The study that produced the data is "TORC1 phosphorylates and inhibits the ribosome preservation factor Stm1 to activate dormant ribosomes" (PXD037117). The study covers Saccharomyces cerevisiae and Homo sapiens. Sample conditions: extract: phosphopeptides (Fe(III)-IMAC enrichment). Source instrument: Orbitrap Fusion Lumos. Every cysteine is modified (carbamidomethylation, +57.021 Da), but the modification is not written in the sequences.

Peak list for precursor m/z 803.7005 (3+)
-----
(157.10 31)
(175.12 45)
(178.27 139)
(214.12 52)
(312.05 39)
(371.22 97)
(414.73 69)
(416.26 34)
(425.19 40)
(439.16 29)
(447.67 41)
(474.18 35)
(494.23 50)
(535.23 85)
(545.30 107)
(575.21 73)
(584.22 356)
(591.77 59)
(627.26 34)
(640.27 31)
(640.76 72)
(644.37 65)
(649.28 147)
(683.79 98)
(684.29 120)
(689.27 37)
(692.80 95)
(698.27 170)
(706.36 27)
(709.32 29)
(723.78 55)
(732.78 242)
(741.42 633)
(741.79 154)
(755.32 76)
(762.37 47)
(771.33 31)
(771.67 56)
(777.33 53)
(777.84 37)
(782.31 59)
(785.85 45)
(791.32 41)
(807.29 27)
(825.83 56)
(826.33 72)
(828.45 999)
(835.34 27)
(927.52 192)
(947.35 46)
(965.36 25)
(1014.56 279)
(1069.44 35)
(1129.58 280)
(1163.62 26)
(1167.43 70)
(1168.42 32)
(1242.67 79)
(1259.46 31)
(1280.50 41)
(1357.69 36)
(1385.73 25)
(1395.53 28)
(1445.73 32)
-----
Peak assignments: y(1) = 175.12 | y(3) = 416.26 | y(4) = 545.30 | y(5) = 644.37 | y(6) = 741.42 | y(6)^2 = 371.22 | y(7) = 828.45 | y(7)^2 = 414.73 | y(8) = 927.52 | y(9) = 1014.56 | y(10) = 1129.58 | y(11) = 1242.67 | y(12) = 1357.69 | b(6) = 807.29 | b(7)^2 = 447.67 | b(8) = 965.36 | b(10) = 1167.43 | b(10)^2 = 584.22 | b(11) = 1280.50 | b(11)^2 = 640.76 | b(12) = 1395.53 | b(12)^2 = 698.27 | b(13)^2 = 741.79 | b(14)^2 = 791.32 | b(4)-H3PO4 = 494.23 | b(6)-H3PO4 = 709.32 | b(8)-H2O = 947.35 | b(8)-H2O^2 = 474.18 | b(10)-H3PO4 = 1069.44 | b(10)-H3PO4^2 = 535.23 | b(10)-H2O^2 = 575.21 | b(11)-H3PO4^2 = 591.77 | b(12)-H3PO4^2 = 649.28 | b(12)-H2O^2 = 689.27 | b(13)-H3PO4^2 = 692.80 | b(13)-H2O^2 = 732.78 | b(14)-H2O^2 = 782.31 | b(15)-H3PO4^2 = 785.85 | b(15)-H2O^2 = 825.83 | b(15)-H2O^2+i = 826.33 | b(10)+i = 1168.42
Possible identities:
#1 MRS[Phospho]HTNSASDLDSVSPVEQLR, probability 0.80
#2 MRSHT[Phospho]NSASDLDSVSPVEQLR, probability 0.15
The doubt is over which residue is modified.